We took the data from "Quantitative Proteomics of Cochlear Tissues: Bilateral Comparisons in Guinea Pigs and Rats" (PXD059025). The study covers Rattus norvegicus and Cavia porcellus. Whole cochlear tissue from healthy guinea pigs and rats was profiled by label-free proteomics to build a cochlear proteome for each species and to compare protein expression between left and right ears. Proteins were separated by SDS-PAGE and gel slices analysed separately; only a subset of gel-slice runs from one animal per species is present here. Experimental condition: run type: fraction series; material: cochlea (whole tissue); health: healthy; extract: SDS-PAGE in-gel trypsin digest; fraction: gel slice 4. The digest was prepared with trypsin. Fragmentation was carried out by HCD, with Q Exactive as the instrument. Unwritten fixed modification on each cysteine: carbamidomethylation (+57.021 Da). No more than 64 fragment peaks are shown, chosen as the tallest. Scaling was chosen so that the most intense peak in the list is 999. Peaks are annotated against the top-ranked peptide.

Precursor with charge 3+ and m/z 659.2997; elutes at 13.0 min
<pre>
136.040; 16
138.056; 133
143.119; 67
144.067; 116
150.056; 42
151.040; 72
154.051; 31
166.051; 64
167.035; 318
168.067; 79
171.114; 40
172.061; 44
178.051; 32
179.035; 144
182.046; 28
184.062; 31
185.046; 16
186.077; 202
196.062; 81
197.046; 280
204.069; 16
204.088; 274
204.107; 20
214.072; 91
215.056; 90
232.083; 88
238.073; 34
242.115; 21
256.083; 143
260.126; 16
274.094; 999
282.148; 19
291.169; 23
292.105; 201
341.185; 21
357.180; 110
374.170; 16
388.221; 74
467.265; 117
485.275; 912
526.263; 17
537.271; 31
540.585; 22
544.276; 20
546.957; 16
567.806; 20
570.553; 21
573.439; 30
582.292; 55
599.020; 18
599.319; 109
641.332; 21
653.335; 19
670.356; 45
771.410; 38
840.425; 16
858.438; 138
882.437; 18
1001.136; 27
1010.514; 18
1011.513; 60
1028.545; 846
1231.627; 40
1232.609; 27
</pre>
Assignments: 291.169: y3 +SGK, 388.221: y4 +P, 485.275: y5 +P, 599.319: y6 +N, 670.356: y7 +A, 771.410: y8 +T, 858.438: y9 +S, 171.114: b2 +AV, 544.276: b6, 641.332: b7 +P, 882.437: b10 +PSG, 467.265: y5-H2O, 582.292: y6-NH3, 653.335: y7-NH3, 840.425: y9-H2O, 341.185: b4-H2O, 526.263: b6-H2O, 143.119: a2, 138.056: HexNAc fragment, 144.067: HexNAc fragment, 168.067: HexNAc-2H2O, 186.077: HexNAc-H2O, 204.088: HexNAc, 274.094: NeuAc-H2O, 292.105: NeuAc, 1028.545: Y0, 1231.627: Y1, 242.115: internal-PSG, 260.126: internal-STA, 282.148: internal-PPS, 374.170: internal-STAN
Peptide candidates: {"AVSTANPPSGK with O-linked sugar of composition HexNAc1Hex1NeuAc2 (+947.323 Da) (unlocalised)": "90%"}